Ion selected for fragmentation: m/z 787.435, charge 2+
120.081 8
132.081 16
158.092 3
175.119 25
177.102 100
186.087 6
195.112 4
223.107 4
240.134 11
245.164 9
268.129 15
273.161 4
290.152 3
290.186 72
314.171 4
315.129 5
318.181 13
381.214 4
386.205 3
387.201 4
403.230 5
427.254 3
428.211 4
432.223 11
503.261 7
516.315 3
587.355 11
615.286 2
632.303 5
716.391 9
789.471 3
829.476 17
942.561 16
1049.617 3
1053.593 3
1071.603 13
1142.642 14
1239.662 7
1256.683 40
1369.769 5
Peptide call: (cam)-FLNAEIIEAILDR
Reliability: likely
Precursor neutral mass: 1572.855 Da
Peak annotations:
- 120.081: immonium F
- 158.092: y1-NH3
- 175.119: y1
- 177.102: a1
- 186.087: int NA
- 290.186: a2
- 314.171: int AEI
- 315.129: int NAE
- 318.181: b2
- 386.205: y3-NH3
- 403.230: y3
- 427.254: int AEII
- 428.211: int LNAE
- 432.223: b3
- 503.261: b4
- 516.315: y4
- 587.355: y5
- 632.303: b5
- 716.391: y6
- 829.476: y7
- 942.561: y8
- 1053.593: y9-H2O
- 1071.603: y9
- 1142.642: y10
- 1239.662: y11-NH3
- 1256.683: y11
- 1369.769: y12

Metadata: The analysed material came from Escherichia coli. Proteins were proteolysed with trypsin. Acquisition details: instrument Q Exactive, fragmentation HCD.